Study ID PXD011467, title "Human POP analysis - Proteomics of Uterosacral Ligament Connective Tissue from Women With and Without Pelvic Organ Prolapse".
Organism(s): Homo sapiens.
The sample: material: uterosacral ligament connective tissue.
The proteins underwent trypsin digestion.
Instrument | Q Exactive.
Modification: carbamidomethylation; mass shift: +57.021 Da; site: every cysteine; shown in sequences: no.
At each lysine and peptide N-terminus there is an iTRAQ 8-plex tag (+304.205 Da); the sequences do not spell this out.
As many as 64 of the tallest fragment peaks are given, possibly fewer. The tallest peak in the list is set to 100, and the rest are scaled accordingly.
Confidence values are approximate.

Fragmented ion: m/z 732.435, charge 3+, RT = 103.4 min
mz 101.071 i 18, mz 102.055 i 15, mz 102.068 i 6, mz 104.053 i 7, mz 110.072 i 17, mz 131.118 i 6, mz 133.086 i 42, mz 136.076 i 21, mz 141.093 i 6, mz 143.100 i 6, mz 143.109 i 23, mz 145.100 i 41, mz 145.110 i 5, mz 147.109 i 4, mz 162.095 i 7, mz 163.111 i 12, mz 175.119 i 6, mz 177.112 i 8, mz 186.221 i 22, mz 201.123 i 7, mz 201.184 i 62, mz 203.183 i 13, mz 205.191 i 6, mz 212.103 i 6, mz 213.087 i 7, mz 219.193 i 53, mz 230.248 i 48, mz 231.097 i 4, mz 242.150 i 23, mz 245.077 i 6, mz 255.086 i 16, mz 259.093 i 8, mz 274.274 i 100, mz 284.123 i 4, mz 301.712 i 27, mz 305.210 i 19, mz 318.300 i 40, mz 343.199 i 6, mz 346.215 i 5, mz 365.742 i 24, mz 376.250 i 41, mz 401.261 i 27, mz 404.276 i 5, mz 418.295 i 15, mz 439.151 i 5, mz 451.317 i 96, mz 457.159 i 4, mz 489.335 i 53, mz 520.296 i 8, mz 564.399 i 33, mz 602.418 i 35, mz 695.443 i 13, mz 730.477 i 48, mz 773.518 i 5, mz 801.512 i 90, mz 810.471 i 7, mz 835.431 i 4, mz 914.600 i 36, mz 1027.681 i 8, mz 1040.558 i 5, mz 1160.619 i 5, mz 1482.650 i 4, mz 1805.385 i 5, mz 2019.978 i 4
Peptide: ALLQAILQTEDMLK - high
Formula: C84[13C]14H171N23[15N]2O28S
Monoisotopic mass: 2194.2856 Da
Share of listed intensity explained: 41%
Bonds covered: 12 of 13
Source protein: Desmoplakin (DSP, P15924)
Position in protein: 772-785
Observed mass: 2194.283 Da
Order taken from the database: T9-E10
Marked peaks:
- 451.317: y1+
- 564.399: y2+
- 695.443: y3+
- 810.471: y4+
- 1040.558: y6+
- 376.250: b1+
- 489.335: b2+
- 602.418: b3+
- 730.477: b4+
- 801.512: b5+
- 914.600: b6+
- 1027.681: b7+
- 773.518: a5+
- 343.199: internal LQT
- 101.071: imm. Q
- 102.055: imm. E
- 104.053: imm. M
- 305.210: intact tag